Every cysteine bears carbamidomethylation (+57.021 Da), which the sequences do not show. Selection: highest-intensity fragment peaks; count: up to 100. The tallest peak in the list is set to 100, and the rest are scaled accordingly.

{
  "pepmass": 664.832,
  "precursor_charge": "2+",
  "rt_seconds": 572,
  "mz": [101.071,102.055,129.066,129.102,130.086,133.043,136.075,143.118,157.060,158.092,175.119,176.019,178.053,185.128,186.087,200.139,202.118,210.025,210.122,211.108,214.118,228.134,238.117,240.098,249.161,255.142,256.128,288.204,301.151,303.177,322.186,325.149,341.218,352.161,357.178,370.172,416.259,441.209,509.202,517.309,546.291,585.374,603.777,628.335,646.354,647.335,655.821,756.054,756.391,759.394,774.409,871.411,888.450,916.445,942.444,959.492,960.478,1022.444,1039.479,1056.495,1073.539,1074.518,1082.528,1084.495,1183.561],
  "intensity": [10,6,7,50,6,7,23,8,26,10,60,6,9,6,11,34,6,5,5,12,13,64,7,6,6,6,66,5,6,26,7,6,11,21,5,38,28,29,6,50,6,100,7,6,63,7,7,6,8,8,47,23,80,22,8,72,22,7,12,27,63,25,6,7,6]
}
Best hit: [+27.9949]-QVNANQETLQR, 0.90
Molecular formula: C53H89N19O21; Theoretical neutral mass: 1327.6480 Da; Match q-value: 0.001; Protein match: Vacuolar proton translocating ATPase 100 kDa subunit (vatM, Q54E04); Position in protein: 116-126; Protein's organism: Dictyostelium discoideum
Annotated peaks: {"101.071": "imm(Q)", "102.055": "imm(E)", "129.066": "a1", "157.060": "b1", "158.092": "y1-17", "175.119": "y1", "186.087": "internal-NA", "214.118": "internal-VN", "228.134": "a2", "238.117": "b2-18", "256.128": "b2", "303.177": "y2", "352.161": "b3-18", "370.172": "b3", "416.259": "y3", "441.209": "b4", "517.309": "y4", "628.335": "y5-18", "646.354": "y5", "655.821": "precursor-18^2", "756.391": "y6-18", "774.409": "y6", "888.450": "y7", "959.492": "y8", "1056.495": "y9-17", "1073.539": "y9"}

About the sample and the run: Species in the dataset: Dictyostelium discoideum and Salmonella enterica subsp. enterica serovar Typhimurium str. 14028S. The study asks how the Salmonella Typhimurium effectors SopB and SifA remodel the Salmonella-containing vacuole in the amoeba Dictyostelium discoideum. Fractions enriched in the vacuoles were isolated from amoebae infected with wild-type, sopB or sifA bacteria and analysed by gel-fractionated shotgun proteomics. Proteolysis: trypsin. Fragmentation: HCD; instrument: Q Exactive.